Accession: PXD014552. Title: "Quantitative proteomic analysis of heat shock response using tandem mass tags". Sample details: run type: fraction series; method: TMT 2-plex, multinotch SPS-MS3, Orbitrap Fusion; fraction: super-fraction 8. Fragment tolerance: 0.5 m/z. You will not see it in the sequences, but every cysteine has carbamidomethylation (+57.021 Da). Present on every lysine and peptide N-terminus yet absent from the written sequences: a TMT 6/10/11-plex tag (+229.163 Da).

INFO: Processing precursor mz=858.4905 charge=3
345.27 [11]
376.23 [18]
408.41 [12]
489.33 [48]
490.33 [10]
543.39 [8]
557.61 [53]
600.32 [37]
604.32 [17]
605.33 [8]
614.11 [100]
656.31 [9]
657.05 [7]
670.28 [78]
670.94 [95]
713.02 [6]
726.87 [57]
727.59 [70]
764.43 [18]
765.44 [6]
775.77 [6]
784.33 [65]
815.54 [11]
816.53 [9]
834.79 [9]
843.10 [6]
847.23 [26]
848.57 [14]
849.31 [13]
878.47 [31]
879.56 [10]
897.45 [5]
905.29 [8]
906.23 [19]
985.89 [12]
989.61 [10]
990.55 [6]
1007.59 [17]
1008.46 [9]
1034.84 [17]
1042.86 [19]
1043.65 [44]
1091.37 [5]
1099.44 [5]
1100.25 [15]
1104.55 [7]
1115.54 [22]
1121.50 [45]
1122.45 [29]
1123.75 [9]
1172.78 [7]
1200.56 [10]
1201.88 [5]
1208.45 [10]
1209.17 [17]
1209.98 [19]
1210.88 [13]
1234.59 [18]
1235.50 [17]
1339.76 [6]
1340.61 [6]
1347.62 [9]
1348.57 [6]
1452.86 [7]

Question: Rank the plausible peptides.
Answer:
  DLKPSNILINENCDLK	almost certain, 99%

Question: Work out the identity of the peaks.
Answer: 376.23 y1, 489.33 y2, 604.32 y3, 764.43 y4, 878.47 y5, 1007.59 y6, 1121.50 y7, 1234.59 y8, 1347.62 y9, 1115.54 y15++, 345.27 b1, 815.54 b3, 408.41 b3++, 557.61 b6++, 614.11 b7++, 1339.76 b8, 670.28 b8++, 1452.86 b9, 726.87 b9++, 784.33 b10++, 848.57 b11++, 985.89 b13++, 1042.86 b14++, 1099.44 b15++, 1104.55 y7-NH3, 490.33 y2 isotope, 605.33 y3 isotope, 765.44 y4 isotope, 879.56 y5 isotope, 1008.46 y6 isotope, 1122.45 y7 isotope, 1235.50 y8 isotope, 1340.61 b8 isotope, 1348.57 y9 isotope

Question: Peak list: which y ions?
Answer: y1, y2, y3, y4, y5, y6, y7, y8, y9 and y15.

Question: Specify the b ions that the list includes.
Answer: b1, b3, b6, b7, b8, b9, b10, b11, b13, b14 and b15.

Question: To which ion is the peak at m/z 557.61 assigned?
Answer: m/z 557.61 = b6++; the first 6 residues (DLKPSN), charge 2+.